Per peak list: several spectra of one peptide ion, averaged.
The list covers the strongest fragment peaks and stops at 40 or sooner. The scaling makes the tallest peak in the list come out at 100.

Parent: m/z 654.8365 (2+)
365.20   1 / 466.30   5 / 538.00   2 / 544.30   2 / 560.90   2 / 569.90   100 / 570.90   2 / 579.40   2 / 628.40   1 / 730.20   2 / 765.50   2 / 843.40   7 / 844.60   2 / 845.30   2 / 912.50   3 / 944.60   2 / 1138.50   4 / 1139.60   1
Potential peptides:
  GIPEFWLTAM[Oxidation]K - 99%
PTMs: oxidation on M10; Calculated monoisotopic mass: 1307.6584 Da; Explained intensity: 93%; Bond coverage: 5 of 10; Protein: Putative nucleosome assembly protein C364.06 (SPCC364.06, O59797); Protein positions: 163-173; Taxon: Schizosaccharomyces pombe
Assignments:
* 365.20 = y3
* 466.30 = y4
* 544.30 = b5
* 560.90 = y9-H2O++
* 569.90 = y9++
* 765.50 = y6
* 843.40 = b7
* 844.60 = b7 iso1
* 912.50 = y7
* 944.60 = b8
* 1138.50 = y9
* 1139.60 = y9 iso1

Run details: The sample was prepared from Schizosaccharomyces pombe. The fragmentation method was CID. Fragment m/z values are accurate only to about 0.5.